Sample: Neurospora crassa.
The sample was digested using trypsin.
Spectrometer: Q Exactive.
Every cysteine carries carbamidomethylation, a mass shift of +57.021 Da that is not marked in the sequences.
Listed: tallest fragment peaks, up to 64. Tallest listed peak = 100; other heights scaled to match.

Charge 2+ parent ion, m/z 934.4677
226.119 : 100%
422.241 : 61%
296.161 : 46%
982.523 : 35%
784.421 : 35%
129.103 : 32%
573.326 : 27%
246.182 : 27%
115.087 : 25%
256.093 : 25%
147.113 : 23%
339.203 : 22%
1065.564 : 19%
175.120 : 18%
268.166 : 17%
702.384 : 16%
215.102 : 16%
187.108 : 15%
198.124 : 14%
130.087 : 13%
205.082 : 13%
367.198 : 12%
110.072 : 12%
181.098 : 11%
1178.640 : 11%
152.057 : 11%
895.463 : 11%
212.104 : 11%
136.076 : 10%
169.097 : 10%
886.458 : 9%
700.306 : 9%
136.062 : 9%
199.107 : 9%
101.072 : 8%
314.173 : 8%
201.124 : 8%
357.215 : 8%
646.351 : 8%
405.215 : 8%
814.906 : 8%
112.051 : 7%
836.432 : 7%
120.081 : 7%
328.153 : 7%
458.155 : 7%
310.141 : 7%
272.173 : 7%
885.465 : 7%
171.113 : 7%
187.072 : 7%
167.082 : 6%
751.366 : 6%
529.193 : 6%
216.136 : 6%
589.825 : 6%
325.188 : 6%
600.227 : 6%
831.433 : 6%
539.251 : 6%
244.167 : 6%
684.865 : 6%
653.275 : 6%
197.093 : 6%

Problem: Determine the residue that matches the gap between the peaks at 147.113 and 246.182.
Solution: The match is valine (V): gap 99.069, residue mass 99.068.

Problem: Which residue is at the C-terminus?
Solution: It is lysine (K).

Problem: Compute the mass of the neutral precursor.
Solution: 1866.921 Da, calculated as (m/z − 1.00728) × 2.

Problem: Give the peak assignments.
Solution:
147.113 → y1 +K
246.182 → y2 +V
573.326 → y5 +PTE
784.421 → y7 +PN
885.465 → y8 +T
982.523 → y9 +P
751.366 → y13++
296.161 → b3 +[Gln->pyro-Glu]-QAL
367.198 → b4 +A
129.103 → y1-H2O
130.087 → y1-NH3
357.215 → y3-H2O
1065.564 → y10-H3PO4
1178.640 → y11-H3PO4
589.825 → y11-H3PO4++
702.384 → y13-H3PO4++
268.166 → a3
339.203 → a4
310.141 → internal PTE-H2O
328.153 → internal PTE
539.251 → internal PNPTE
101.072 → Imm-Q

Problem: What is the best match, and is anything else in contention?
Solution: [Gln->pyro-Glu]-QALAPQLT[Phospho]PTPNPTEVK (99%)

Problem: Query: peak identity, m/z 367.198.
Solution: mz=367.198; ion=b4; description=the first 4 residues (QALA), charge 1+